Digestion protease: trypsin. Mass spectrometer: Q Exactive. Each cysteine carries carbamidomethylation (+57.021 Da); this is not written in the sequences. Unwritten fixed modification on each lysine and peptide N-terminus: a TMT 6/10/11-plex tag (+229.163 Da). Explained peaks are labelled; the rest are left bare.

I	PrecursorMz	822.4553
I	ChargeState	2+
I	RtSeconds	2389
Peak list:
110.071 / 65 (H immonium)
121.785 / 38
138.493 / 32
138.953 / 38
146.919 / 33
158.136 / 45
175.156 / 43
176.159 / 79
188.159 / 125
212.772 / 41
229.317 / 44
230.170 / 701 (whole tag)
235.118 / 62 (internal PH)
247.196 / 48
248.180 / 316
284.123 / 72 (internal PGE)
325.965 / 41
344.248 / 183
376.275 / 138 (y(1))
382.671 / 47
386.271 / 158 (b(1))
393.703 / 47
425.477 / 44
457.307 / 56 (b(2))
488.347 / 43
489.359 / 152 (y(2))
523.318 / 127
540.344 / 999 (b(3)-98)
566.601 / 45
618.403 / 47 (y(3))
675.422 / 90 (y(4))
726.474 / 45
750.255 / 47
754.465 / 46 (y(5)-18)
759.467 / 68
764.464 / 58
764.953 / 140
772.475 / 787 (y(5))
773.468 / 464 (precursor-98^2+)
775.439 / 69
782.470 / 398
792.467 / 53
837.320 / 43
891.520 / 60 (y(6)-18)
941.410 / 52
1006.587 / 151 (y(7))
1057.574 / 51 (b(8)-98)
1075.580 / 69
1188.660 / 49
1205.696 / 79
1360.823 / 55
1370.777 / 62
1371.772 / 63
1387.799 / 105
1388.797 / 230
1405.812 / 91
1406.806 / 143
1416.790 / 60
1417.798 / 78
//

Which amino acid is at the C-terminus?
K, that is, lysine.

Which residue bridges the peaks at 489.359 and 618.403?
Gap: 129.044 | Match: glutamate (E) | Residue mass: 129.043

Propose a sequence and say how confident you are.
RAT[Phospho]PHPGELK - 99%

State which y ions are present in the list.
y1, y2, y3, y4, y5 and y7.